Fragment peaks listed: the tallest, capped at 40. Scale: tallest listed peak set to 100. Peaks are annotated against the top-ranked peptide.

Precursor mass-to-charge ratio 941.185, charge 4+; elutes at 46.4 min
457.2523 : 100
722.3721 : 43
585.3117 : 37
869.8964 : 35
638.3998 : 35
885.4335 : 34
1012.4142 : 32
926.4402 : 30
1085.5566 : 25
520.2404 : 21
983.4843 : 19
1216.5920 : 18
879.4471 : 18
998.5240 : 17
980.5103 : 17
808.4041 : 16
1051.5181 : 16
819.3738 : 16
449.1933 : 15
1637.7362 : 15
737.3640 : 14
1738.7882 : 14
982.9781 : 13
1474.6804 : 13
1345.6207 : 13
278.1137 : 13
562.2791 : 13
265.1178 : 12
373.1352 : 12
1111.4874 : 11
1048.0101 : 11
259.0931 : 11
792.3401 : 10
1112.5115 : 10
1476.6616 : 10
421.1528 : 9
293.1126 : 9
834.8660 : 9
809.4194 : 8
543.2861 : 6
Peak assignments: 457.2523 (y4) | 722.3721 (y6) | 585.3117 (y5) | 869.8964 (y14^2+) | 885.4335 (y7) | 926.4402 (y15^2+) | 1085.5566 (y9) | 983.4843 (y16^2+ M+1) | 1216.5920 (y10) | 998.5240 (y8) | 819.3738 (y13^2+) | 1637.7362 (y13) | 1738.7882 (y14) | 982.9781 (y16^2+) | 1474.6804 (y12) | 1345.6207 (y11) | 278.1137 (int. YN) | 265.1178 (int. TY) | 373.1352 (int. NEE) | 259.0931 (int. EE) | 293.1126 (int. YE) | 834.8660 (b14^2+) | 543.2861 (y9^2+)
Best hit: VLYNANKNDDYDNEEILTYEEMSLYHQPANR
Confidence: high, 90%
PTMs: none | Molecular formula: C163H241N43O58S | Cleavages seen: 14 of 30 | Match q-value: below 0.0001 | Protein: Protein PALS1 (Pals1, Q9JLB2) | Protein positions: 448-478 | Protein's organism: Mus musculus | Observed mass: 3760.711 Da

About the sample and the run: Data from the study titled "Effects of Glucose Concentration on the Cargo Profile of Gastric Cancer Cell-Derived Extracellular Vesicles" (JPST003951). The biological source of the sample is Mus musculus. The sample: strain: GAN-KP gastric cancer cells; material: extracellular vesicles from conditioned medium. enzyme=trypsin. Recorded on Q Exactive.